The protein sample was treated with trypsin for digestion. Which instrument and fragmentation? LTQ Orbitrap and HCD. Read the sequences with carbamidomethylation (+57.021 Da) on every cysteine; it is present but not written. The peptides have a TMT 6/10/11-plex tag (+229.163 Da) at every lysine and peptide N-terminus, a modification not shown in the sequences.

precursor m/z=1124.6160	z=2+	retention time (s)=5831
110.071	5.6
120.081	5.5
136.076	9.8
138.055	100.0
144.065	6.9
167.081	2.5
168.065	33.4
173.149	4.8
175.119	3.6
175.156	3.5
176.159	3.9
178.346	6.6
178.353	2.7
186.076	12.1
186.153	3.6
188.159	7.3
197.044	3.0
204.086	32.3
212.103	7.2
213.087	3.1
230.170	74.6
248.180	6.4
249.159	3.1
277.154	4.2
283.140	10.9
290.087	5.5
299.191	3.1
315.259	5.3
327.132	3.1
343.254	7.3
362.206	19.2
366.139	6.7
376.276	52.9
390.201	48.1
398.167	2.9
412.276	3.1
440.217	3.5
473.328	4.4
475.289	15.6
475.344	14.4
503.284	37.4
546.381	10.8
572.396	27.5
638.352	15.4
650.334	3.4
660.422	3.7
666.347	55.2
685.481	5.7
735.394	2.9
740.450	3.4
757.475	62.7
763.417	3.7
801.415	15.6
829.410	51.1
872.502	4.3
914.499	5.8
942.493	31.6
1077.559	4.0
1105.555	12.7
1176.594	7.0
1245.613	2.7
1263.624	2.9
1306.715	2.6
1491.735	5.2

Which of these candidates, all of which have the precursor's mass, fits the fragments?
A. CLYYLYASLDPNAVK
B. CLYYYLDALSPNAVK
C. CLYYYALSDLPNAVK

A, peptide CLYYLYASLDPNAVK. Compare the matched b and y ions: 16 for A, 11 for B and 12 for C.

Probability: 0.90
Peaks accounted for:
- immonium Y, 136.076
- internal PN, 212.103
- internal DP, 213.087
- intact tag, 230.170
- internal LY-CO, 249.159
- internal LY, 277.154
- internal PNA, 283.140
- internal YY, 327.132
- a1, 362.206
- y1, 376.276
- b1, 390.201
- internal DPNA, 398.167
- internal LYY, 440.217
- a2, 475.289
- y2, 475.344
- b2, 503.284
- y3, 546.381
- a3, 638.352
- y4, 660.422
- b3, 666.347
- y5-NH3, 740.450
- y5, 757.475
- a4, 801.415
- b4, 829.410
- y6, 872.502
- a5, 914.499
- b5, 942.493
- a6, 1077.559
- b6, 1105.555
- b7, 1176.594
- b8-H2O, 1245.613
- b8, 1263.624
- y10, 1306.715
- b10, 1491.735